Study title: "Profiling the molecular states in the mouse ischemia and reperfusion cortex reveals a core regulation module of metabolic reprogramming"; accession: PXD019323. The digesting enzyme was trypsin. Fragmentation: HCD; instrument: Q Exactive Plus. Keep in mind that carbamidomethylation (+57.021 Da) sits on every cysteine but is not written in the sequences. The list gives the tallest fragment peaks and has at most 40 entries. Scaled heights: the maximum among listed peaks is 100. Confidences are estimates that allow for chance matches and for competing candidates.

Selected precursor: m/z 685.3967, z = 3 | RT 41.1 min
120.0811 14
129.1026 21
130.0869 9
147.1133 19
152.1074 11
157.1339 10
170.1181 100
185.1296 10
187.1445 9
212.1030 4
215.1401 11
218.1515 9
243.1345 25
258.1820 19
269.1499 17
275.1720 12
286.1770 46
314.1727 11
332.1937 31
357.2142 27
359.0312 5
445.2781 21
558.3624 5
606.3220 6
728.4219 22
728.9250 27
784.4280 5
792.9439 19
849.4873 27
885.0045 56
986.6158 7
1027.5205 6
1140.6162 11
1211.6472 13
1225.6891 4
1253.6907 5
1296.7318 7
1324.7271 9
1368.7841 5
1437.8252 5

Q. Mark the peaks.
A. 120.0811: imm F; 129.1026: y1-H2O; 130.0869: y1-NH3; 147.1133: y1; 157.1339: internal AL-CO; 185.1296: internal AL; 215.1401: internal LE-CO; 218.1515: y2; 243.1345: internal LE; 258.1820: a2; 269.1499: b2-NH3; 275.1720: y3; 286.1770: b2; 314.1727: internal ALE; 332.1937: y4; 357.2142: b3; 445.2781: y5; 558.3624: y6; 728.4219: y14 2+; 728.9250: y14 2+ M+1; 784.4280: y15-NH3 2+; 792.9439: y15 2+; 849.4873: y16 2+; 885.0045: y17 2+; 1437.8252: y14-H2O

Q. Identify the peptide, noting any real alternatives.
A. AK[+86.0368]ALESPERPFLAILGGAK
Conf.: fairly confident, 90%

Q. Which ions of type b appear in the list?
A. b2 and b3.